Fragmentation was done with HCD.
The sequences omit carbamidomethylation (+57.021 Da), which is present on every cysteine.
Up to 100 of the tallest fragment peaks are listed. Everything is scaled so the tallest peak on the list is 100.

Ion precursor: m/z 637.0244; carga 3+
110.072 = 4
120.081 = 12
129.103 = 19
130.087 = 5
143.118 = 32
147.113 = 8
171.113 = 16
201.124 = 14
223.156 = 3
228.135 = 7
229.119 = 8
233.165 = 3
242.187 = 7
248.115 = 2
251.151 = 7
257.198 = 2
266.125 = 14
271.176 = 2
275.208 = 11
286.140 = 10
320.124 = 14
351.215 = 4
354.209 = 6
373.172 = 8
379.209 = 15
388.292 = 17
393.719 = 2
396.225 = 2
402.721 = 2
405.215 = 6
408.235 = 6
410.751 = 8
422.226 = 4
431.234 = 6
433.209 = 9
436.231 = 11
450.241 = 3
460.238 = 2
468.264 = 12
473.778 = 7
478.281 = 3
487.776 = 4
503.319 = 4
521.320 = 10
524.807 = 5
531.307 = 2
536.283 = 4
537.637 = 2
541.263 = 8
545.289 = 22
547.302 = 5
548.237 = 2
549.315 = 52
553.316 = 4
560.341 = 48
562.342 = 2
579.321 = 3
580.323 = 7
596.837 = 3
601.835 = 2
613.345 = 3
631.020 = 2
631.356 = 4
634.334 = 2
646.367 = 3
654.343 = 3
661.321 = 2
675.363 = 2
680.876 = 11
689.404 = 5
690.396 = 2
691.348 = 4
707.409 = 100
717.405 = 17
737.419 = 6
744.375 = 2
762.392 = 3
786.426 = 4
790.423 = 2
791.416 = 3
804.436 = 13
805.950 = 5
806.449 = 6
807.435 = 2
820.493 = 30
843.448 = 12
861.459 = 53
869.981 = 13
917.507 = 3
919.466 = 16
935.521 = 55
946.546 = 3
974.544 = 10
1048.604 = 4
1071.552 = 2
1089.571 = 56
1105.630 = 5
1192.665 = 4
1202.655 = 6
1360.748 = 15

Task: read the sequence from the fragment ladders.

The precursor at m/z 637.0244 with charge 3+ has a neutral mass of 1908.051 Da.

Series: y; read from: C-terminus; start: water plus a proton (19.018):
y1 147.113: +128.095 = K
y2 275.208: +128.095 = K
y3 388.292: +113.084 = L/I
y4 503.319: +115.027 = D
y5 560.341: +57.022 = G
y6 707.409: +147.068 = F
y7 820.493: +113.084 = L/I
y8 935.521: +115.028 = D
y9 1048.604: +113.083 = L/I
y10 1105.630: +57.026 = G
y11 1192.665: +87.035 = S
y13 1360.748: +168.083 = a gap that may be A + P (this step gives no order)
Delta mass, final y ion to intact peptide (MH+): 548.31 = a gap (residues unknown)

Start at 1.007 (a proton) and follow the b series from the N-terminus:
b2 171.113: +170.106 = a gap that may be A + V, or G + L/I (this step gives no order)
b3 228.135: +57.022 = G
b5 436.231: +208.096 = a gap that may be A + H (this step gives no order)
b6 549.315: +113.084 = L/I
b7 646.367: +97.052 = P
b8 717.405: +71.038 = A
b9 804.436: +87.031 = S
b10 861.459: +57.023 = G
b11 974.544: +113.085 = L/I
b12 1089.571: +115.027 = D
b13 1202.655: +113.084 = L/I

So far the sequence reads [170.106 Da]G[208.096 Da]LPASGLDLFGDLKK, with masses in place of the unread parts. I and L are not distinguished.

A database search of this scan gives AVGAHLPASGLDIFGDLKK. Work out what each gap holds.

Gap 170.106 -> AV (170.106)
Gap 208.096 -> AH (208.096)
Calculated mass 1908.047 Da; observed 1908.051 Da.

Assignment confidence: near certain, 99%
Fragment ions: 707.409 -> y6, 1089.571 -> b12, 935.521 -> y8, 861.459 -> b10, 549.315 -> b6, 560.341 -> y5, 143.118 -> a2, 820.493 -> y7, 545.289 -> b12++, 129.103 -> y1-H2O, 717.405 -> b8, 388.292 -> y3, 171.113 -> b2, 379.209 -> GAHL internal, 1360.748 -> y13, 266.125 -> GAH internal, 201.124 -> LD-CO internal, 320.124 -> FGD internal, 869.981 -> y17++, 804.436 -> b9, 120.081 -> Imm-F, 468.264 -> y8++, 843.448 -> b10-H2O, 680.876 -> y13++, 275.208 -> y2, 436.231 -> b5, 521.320 -> a6, 286.140 -> GLD internal, 974.544 -> b11, 433.209 -> DIFG internal, 373.172 -> SGLD internal, 229.119 -> LD internal, 410.751 -> y7++, 147.113 -> y1, 541.263 -> PASGLD internal, 251.151 -> HL internal, 580.323 -> y17+++, 242.187 -> LK internal, 228.135 -> b3, 354.209 -> y6++, 431.234 -> b10++, 1202.655 -> b13, 806.449 -> y15++ isotope, 408.235 -> a5, 737.419 -> y14++, 689.404 -> y6-H2O, 805.950 -> y15++, 130.087 -> y1-NH3, 1105.630 -> y10, 524.807 -> y9++, 503.319 -> y4, 1048.604 -> y9, 536.283 -> b12-H2O++, 786.426 -> b9-H2O, 422.226 -> b10-H2O++, 110.072 -> Imm-H, 1192.665 -> y11, 631.356 -> parent-H2O+++ isotope, 487.776 -> b11++, 553.316 -> y10++, 223.156 -> HL-CO internal, 646.367 -> b7, 613.345 -> y18+++, 596.837 -> y11++, 946.546 -> a11, 917.507 -> y8-H2O, 402.721 -> b9++, 631.020 -> parent-H2O+++, 601.835 -> b13++, 1071.552 -> b12-H2O, 675.363 -> b14++, 393.719 -> b9-H2O++, 531.307 -> b6-H2O, 257.198 -> y2-H2O